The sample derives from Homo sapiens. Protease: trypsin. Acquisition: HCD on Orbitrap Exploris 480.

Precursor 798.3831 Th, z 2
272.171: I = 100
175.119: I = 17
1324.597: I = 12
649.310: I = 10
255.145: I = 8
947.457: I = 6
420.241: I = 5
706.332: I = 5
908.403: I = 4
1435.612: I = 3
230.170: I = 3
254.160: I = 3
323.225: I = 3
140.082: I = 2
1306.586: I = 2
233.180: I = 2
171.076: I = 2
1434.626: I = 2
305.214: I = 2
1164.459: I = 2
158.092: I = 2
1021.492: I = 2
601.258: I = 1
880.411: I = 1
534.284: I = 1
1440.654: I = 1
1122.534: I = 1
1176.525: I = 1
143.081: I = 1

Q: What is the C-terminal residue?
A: Arginine, R.

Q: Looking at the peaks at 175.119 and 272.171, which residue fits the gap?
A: The gap is 97.052, which matches proline (P), residue mass 97.053.

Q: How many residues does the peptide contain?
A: Its length is 11 residues.

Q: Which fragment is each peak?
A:
y1-NH3	158.092
y1	175.119
y2-H2O	254.160
y2-NH3	255.145
y2	272.171
intact tag	305.214
b1	420.241
b2	534.284
b3	649.310
b4	706.332
a5	880.411
b5	908.403
y8	947.457
b6	1021.492
b7	1122.534
y10	1176.525
b9-H2O	1306.586
b9	1324.597

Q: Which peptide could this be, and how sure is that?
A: [TMTpro]-DNDGW[Oxidation]LTSDPR
ID confidence: 0.90

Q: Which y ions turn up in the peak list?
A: y1, y2, y8 and y10.

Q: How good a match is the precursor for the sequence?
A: Referenced to the computed m/z of 798.3847, the error is -2.0 ppm.